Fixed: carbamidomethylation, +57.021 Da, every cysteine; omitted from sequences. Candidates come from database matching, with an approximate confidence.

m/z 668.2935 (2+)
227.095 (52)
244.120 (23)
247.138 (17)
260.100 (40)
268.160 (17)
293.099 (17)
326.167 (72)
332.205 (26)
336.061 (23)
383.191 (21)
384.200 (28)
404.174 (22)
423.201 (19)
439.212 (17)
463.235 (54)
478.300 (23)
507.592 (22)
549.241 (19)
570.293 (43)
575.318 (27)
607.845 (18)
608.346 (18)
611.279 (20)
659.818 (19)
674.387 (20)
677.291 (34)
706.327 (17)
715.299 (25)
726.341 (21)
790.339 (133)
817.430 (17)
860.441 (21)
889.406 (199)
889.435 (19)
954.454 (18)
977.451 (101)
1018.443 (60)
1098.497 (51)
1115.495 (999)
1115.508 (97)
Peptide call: GYPEVGMYYEK
Confidence: confident
Other contenders: -
Modified residues: none
Molecular formula: C62H86N12O19S
Calculated monoisotopic mass: 1334.5853 Da
Precursor error: -9.6 ppm
Intensity explained: 29%
Bonds covered: 5 of 10
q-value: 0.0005
Specificity: one end was not made by the enzyme
Order not fixed by the main ion series: G1-Y2, G6-Y8, Y9-K11
Annotated peaks:
439.21: y3 +YEK
790.34: y6 +GMY
889.41: y7 +V
1018.44: y8 +E
1115.51: y9 +P
715.30: y5-H2O
1098.50: y9-NH3
549.24: y9-H2O^2
326.17: internal PEV
383.19: internal PEVG
677.29: internal PEVGMY

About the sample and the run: Protease: trypsin.